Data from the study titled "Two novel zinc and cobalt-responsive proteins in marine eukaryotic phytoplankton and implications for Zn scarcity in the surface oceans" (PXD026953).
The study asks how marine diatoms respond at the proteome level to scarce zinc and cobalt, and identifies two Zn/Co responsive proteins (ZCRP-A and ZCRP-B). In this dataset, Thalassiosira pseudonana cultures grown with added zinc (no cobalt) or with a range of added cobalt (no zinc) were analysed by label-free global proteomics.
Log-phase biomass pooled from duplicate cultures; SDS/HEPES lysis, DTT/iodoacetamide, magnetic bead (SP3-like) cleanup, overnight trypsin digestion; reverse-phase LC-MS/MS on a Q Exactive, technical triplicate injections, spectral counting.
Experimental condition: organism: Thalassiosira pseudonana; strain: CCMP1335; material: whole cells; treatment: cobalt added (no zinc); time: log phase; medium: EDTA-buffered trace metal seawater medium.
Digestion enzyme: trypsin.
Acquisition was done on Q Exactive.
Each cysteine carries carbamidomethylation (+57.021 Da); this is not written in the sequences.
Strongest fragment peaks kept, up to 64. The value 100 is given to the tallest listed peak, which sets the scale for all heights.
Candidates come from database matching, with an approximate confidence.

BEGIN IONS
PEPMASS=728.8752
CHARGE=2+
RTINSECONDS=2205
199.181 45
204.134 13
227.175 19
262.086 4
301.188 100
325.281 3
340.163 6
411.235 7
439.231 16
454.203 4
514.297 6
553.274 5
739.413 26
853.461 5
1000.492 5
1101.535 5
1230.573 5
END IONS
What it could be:
1) IIETM(+15.99)NPQNVPGK | almost certain
PTMs: oxidation on M5; Elemental formula: C62H105N17O21S; Calculated monoisotopic mass: 1455.7392 Da; Mass error: -2.3 ppm; Backbone bonds with an ion: 8 of 12; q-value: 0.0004; Protein: Phospho-2-dehydro-3-deoxyheptonate aldolase (THAPSDRAFT_2790, B8BVC7); Neutral mass: 1455.736 Da; Order taken from the database: P7-Q8, N9-V10, G12-K13
Ion assignments: y(2) (204.134) | y(3) (301.188) | y(5) (514.297) | y(7) (739.413) | y(8) (853.461) | y(9) (1000.492) | y(10) (1101.535) | y(11) (1230.573) | b(2) (227.175) | a(2) (199.181) | internal M(+15.99)N (262.086) | internal NPQ (340.163) | internal PQNV (439.231) | internal NPQN (454.203)